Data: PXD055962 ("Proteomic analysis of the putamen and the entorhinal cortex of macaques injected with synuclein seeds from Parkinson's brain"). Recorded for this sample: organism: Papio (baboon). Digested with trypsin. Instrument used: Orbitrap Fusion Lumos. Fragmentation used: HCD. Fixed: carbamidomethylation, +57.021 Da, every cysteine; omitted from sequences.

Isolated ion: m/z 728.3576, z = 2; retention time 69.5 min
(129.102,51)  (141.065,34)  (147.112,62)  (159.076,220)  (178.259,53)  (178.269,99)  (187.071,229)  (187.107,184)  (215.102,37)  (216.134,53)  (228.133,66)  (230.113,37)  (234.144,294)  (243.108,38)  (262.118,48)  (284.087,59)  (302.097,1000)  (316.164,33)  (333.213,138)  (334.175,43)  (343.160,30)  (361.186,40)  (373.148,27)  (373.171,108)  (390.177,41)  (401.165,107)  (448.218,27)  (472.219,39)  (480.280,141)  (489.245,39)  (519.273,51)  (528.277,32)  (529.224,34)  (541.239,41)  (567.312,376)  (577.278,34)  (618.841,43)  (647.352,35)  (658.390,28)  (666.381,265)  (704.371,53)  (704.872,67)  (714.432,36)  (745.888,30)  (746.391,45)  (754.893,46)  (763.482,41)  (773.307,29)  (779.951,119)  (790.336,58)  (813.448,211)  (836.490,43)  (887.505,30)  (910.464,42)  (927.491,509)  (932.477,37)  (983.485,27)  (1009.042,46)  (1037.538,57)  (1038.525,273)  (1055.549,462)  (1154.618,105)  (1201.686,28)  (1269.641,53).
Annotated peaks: 302.10: b3, 927.49: y8, 1055.55: y9, 567.31: y5, 234.14: y2, 1038.53: y9-NH3, 666.38: y6, 187.07: b2, 159.08: a2, 813.45: y7, 187.11: internal VS, 480.28: y4, 333.21: y3, 373.17: a4, 401.17: b4, 1154.62: y10, 228.13: internal VQ, 147.11: y1, 284.09: b3-H2O, 790.34: b7, 1037.54: y9-H2O, 216.13: y2-H2O, 1269.64: y11, 129.10: y1-H2O, 519.27: y9-H2O²⁺, 262.12: internal NF, 334.18: internal FVS, 910.46: y8-NH3, 390.18: internal QNF, 361.19: internal NFV, 489.25: internal VQNF, 243.11: internal QN, 215.10: internal DV, 529.22: b5, 316.16: internal FVS-H2O, 528.28: y9²⁺, 343.16: internal DVQ, 773.31: b7-NH3, 448.22: internal NFVS
Best hit: DADVQNFVSFVSK
How sure: confident, 99%
Not ruled out: none close
Theoretical neutral mass: 1454.7042 Da
Matched intensity: 83%
From protein: Enoyl-CoA delta isomerase 1, mitochondrial (ECI1, A0A8I5N556)
Residues: 354-366
Stretches of unproven order: D1-A2